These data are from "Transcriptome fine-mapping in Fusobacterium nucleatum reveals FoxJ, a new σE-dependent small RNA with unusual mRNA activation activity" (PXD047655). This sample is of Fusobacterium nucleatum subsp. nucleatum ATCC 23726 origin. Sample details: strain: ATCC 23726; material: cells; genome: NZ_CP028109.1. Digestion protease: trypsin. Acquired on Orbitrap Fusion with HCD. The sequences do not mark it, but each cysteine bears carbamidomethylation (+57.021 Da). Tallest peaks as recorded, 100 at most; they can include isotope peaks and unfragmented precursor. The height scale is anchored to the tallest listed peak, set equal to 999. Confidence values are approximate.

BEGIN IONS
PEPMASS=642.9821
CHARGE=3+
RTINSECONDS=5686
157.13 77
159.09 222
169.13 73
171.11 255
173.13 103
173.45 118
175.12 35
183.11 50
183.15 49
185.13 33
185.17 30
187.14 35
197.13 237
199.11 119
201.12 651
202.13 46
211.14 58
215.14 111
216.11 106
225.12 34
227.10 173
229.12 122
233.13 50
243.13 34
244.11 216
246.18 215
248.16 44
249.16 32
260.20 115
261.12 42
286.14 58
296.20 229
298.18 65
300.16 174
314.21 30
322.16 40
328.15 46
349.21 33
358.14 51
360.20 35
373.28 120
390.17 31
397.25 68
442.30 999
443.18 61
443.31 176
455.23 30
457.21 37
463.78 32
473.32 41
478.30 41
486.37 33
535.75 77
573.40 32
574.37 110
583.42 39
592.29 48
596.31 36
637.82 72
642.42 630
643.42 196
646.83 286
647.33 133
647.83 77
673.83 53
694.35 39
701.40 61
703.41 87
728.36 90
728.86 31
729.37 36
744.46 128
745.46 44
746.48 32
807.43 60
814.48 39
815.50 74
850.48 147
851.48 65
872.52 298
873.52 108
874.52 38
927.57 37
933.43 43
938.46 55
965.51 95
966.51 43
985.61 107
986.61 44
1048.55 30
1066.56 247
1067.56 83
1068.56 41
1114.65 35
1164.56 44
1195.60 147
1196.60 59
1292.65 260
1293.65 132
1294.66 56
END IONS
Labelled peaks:
m/z 473.32: y4
m/z 574.37: y5 +T
m/z 703.41: y6 +E
m/z 850.48: y7 +F
m/z 965.51: y8 +D
m/z 1066.56: y9 +T
m/z 1195.60: y10 +E
m/z 1292.65: y11 +P
m/z 646.83: y11 2+
m/z 728.36: y12 2+ +Y
m/z 229.12: b2 +DL
m/z 286.14: b3 +G
m/z 1048.55: y9-H2O
m/z 637.82: y11-H2O 2+
m/z 201.12: a2
m/z 328.15: int(PET)
m/z 390.17: int(YPE)
m/z 443.18: int(PETD)
m/z 159.09: immonium W
m/z 202.13: a2 M+1
m/z 647.33: y11 2+ M+1
m/z 647.83: y11 2+ M+2
m/z 728.86: y12 2+ M+1
m/z 729.37: y12 2+ M+2
m/z 851.48: y7 M+1
m/z 966.51: y8 M+1
m/z 1067.56: y9 M+1
m/z 1068.56: y9 M+2
m/z 1196.60: y10 M+1
m/z 1293.65: y11 M+1
m/z 1294.66: y11 M+2
Ranked matches:
  DLGWYPETDFETGIRK (prob. 0.99)
PTMs: none; Calculated monoisotopic mass: 1925.9159 Da; Precursor mass error: +4.4 ppm; Share of listed intensity explained: 34%; Cleavages seen: 11 of 15; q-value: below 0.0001; Protein: dTDP-glucose 4,6-dehydratase (rfbB, D5RFF1); Residues: 354-369; Observed mass: 1925.924 Da; Order not shown by the fragments: D1-L2, G13-K16